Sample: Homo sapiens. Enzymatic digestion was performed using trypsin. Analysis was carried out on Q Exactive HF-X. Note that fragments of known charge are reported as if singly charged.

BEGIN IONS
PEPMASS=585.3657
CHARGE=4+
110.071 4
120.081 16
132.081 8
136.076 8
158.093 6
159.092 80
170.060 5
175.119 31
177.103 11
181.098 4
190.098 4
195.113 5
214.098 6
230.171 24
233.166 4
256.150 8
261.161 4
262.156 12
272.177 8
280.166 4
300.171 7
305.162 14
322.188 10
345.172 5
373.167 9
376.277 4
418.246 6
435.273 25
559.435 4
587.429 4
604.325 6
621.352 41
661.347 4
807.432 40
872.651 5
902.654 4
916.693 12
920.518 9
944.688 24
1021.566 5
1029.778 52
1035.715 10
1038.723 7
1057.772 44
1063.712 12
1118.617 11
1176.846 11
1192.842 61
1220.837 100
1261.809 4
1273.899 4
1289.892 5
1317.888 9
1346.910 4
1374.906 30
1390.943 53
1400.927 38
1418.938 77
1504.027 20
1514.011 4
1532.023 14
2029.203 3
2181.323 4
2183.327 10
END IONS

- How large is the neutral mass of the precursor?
  2337.434 Da. Working: subtract the proton mass 1.00728 from the m/z, then multiply by 4.

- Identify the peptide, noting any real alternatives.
  [+229.1629]-K[+229.1629]K[+229.1629]IYPTIWWLFR, confident, 99%

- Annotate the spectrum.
  175.119 is y1 +R | 322.188 is y2 +F | 435.273 is y3 +L | 621.352 is y4 +W | 807.432 is y5 +W | 920.518 is y6 +I | 1021.566 is y7 +T | 1118.617 is y8 +P | 587.429 is b1 +[+229.1629]-K[+229.1629] | 944.688 is b2 +K[+229.1629] | 1057.772 is b3 +I | 1220.837 is b4 +Y | 1317.888 is b5 +P | 1418.938 is b6 +T | 1532.023 is b7 +I | 158.093 is y1-NH3 | 305.162 is y2-NH3 | 418.246 is y3-NH3 | 604.325 is y4-NH3 | 1400.927 is b6-H2O | 1514.011 is b7-H2O | 559.435 is a1 | 916.693 is a2 | 1029.778 is a3 | 1192.842 is a4 | 1289.892 is a5 | 1390.943 is a6 | 1504.027 is a7 | 233.166 is int. LF-CO | 261.161 is int. LF | 272.177 is int. IW-CO | 300.171 is int. IW | 345.172 is int. WW-CO | 373.167 is int. WW | 120.081 is imm F | 136.076 is imm Y | 159.092 is imm W | 230.171 is intact tag

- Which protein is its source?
  Glucose-6-phosphate 1-dehydrogenase (G6PD, P11413), residues 46 to 57.

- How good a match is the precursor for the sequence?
  That is an error of +0.1 ppm, since the calculated m/z is 585.3656.

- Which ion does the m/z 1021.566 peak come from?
  The peak at m/z 1021.566 is y7: the last 7 residues (TIWWLFR), charge 1+.